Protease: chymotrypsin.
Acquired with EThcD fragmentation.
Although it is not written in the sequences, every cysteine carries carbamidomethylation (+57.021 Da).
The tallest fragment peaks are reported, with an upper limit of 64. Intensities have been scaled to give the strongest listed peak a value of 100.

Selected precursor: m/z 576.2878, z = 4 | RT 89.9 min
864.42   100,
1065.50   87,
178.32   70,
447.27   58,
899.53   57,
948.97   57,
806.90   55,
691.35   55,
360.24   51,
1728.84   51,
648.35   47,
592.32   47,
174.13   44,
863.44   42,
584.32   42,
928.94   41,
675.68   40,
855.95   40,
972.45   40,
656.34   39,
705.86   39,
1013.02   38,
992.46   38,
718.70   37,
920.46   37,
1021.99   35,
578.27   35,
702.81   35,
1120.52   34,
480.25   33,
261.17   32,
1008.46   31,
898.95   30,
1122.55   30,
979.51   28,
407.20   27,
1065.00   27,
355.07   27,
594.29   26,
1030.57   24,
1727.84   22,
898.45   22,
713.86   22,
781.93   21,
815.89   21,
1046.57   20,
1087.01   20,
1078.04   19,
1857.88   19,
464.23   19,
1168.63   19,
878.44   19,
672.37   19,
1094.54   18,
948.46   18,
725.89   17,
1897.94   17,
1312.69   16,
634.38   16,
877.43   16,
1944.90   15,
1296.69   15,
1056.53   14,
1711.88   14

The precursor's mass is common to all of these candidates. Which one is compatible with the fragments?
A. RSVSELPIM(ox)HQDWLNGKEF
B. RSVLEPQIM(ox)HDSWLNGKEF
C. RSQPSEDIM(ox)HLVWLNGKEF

A

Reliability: 99%
Ions assigned: 174.13 is c1, 261.17 is c2, 360.24 is c3, 407.20 is z3, 447.27 is c4, 464.23 is z4, 480.25 is y4, 578.27 is z5, 592.32 is c10 2+, 594.29 is y5, 656.34 is c11 2+, 672.37 is b6, 675.68 is c17 3+, 691.35 is z6, 702.81 is z11 2+, 713.86 is c12 2+, 718.70 is c18 3+, 806.90 is c13 2+, 815.89 is y13 2+, 863.44 is c14 2+, 864.42 is z14 2+, 877.43 is z7, 878.44 is z7+H, 899.53 is c8, 920.46 is c15 2+, 928.94 is z15 2+, 948.97 is c16 2+, 972.45 is z16 2+, 992.46 is z8, 1013.02 is c17 2+, 1021.99 is z17 2+, 1046.57 is c9, 1065.00 is y18-NH3 2+, 1065.50 is z18 2+, 1120.52 is z9, 1727.84 is z14, 1728.84 is z14+H, 1857.88 is z15+H, 1944.90 is z16+H